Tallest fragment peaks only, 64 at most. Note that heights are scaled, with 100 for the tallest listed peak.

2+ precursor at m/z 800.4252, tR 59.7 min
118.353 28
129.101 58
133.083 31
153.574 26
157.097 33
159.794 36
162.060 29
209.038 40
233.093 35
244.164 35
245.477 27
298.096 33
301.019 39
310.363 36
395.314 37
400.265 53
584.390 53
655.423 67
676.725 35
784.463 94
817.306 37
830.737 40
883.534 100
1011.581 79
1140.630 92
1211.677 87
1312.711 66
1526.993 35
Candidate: GVMTAEQVEAAIRPK
Match confidence: confident
Mods: none
Share of listed intensity explained: 63%
Source protein: L-allo-threonine aldolase (ltaA, A0A0K2GAZ3)
Protein positions: 108-122
Taxon: Nitrospira moscoviensis
Residues the ladder does not order: G1-V2, A11-I12, P14-K15
Explained peaks:
244.164  y2
400.265  y3
584.390  y5
655.423  y6
784.463  y7
883.534  y8
1011.581  y9
1140.630  y10
1211.677  y11
1312.711  y12
157.097  b2
129.101  a2
233.093  MT internal

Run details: The biological material was derived from Nitrospira moscoviensis. Digestion of the proteins employed trypsin. Data were collected on Q Exactive.